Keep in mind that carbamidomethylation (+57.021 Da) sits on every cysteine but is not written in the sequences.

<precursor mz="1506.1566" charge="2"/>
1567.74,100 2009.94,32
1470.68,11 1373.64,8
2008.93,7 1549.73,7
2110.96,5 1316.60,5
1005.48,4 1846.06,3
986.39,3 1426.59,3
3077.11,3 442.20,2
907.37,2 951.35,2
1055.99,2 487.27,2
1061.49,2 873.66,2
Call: TAEANDNGETPGTGEPPGPGTGSATEEGGTRP (60%)
Interpreted peaks:
442.20,PGTGE internal
487.27,y5
1061.49,y11
1316.60,y14
1373.64,y15
1426.59,b15-H2O
1470.68,y16
1549.73,y17-H2O
1567.74,y17
2008.93,y22

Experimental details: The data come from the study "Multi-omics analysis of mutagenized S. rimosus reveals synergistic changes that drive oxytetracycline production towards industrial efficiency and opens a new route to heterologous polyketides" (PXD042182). The sample comes from Streptomyces rimosus subsp. rimosus. Sample details: material: cells. Peptides were produced with trypsin as the protease. Instrument = Q Exactive HF. The peak lists were processed by MaxQuant, which moves fragments of known charge to their 1+ m/z.